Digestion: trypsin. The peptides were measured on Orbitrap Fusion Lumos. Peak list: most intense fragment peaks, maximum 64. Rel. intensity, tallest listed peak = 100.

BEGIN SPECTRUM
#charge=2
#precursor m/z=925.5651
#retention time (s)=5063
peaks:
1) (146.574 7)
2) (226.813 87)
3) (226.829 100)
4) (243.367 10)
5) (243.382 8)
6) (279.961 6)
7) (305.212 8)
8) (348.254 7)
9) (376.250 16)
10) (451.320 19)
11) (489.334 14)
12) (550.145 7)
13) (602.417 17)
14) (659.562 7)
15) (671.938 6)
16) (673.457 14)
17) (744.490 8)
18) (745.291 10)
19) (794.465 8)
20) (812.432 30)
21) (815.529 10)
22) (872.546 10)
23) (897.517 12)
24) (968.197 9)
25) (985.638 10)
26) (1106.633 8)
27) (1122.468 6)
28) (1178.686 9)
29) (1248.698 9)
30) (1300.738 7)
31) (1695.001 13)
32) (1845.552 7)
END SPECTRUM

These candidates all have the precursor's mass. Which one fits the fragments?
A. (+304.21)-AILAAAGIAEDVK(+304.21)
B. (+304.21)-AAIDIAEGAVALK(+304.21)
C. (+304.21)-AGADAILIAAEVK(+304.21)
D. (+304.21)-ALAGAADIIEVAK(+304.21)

(+304.21)-AILAAAGIAEDVK(+304.21), choice A. Count of matched b and y ions: 12 for A, 2 for B, 3 for C and 3 for D.

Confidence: firm
Fragment matches: y1 451.320 | y8 1106.633 | y10 1248.698 | b1 376.250 | b2 489.334 | b3 602.417 | b4 673.457 | b5 744.490 | b6 815.529 | b7 872.546 | b8 985.638 | b11 1300.738 | a1 348.254 | tag ion 305.212